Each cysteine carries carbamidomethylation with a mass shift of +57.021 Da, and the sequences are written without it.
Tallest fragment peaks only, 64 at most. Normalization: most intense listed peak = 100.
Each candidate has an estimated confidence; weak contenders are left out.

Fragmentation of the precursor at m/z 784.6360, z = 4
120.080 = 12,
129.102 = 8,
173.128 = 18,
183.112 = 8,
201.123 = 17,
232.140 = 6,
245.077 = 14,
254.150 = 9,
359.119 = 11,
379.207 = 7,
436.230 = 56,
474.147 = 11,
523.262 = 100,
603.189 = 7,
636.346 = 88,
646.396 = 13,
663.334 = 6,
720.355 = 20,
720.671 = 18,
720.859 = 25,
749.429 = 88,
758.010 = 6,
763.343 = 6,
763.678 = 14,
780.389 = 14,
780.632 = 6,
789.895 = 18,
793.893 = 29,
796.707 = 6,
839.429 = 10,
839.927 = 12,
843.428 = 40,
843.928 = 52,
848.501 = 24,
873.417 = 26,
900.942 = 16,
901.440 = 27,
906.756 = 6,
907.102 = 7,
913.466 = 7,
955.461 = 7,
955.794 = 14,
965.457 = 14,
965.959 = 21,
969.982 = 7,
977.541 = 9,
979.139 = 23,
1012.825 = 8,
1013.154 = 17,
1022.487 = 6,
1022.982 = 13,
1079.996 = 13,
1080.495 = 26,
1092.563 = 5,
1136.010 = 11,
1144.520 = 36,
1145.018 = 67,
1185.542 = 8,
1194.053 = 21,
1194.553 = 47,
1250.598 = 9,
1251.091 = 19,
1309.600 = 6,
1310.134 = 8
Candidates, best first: {"KVTAFVPHDGCLNFVDENDEVLLSGFGR": "secure"}
Modified residues: only the fixed ones; Formula: C139H211N37O44S; Theoretical neutral mass: 3134.5131 Da; Precursor error: +0.6 ppm; Intensity explained: 82%; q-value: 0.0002; Species: Schizosaccharomyces pombe; Order taken from the database: K1-V6, P7-L12, G27-R28
Peak assignments:
523.262,y5
749.429,y7
636.346,y6
1145.018,b20++ isotope
436.230,y4
843.928,b15++ isotope
1194.553,b21++ isotope
843.428,b15++
1144.520,b20++
793.893,b14++
901.440,b16++ isotope
1080.495,b19++ isotope
720.859,b13++ isotope
848.501,y8
1194.053,b21++
965.959,b17++ isotope
720.355,b13++
1251.091,b22++ isotope
173.128,VT-CO internal
201.123,VT internal
900.942,b16++
763.678,b20+++ isotope
965.457,b17++
245.077,DE internal
780.389,precursor-NH3++++
1079.996,b19++
646.396,b6
1022.982,b18++ isotope
120.080,immonium F
474.147,DEND internal
359.119,DEN internal
1136.010,b20-NH3++
977.541,y9
1250.598,b22++
1185.542,b21-NH3++
183.112,VT-H2O internal
379.207,y3
763.343,b20+++
232.140,y2
663.334,b12++
1022.487,b18++
1092.563,y10

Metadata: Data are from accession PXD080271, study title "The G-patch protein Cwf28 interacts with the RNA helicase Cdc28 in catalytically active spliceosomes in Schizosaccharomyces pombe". The sample was taken from Schizosaccharomyces pombe. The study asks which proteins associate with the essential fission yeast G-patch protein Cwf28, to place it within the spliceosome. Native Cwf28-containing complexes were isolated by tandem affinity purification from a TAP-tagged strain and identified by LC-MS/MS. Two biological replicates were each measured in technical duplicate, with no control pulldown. Sample details: strain: h- cwf28-TAP::KanMX4; genotype: Cwf28 C-terminally TAP-tagged; material: tandem affinity purification eluate from cells; treatment: bait: Cwf28-TAP; medium: YE + 5S, 32 °C; extract: tandem affinity purification, tryptic digest. Proteins were cut into peptides with trypsin. Instrument used: LTQ Orbitrap Elite. Fragmentation used: HCD.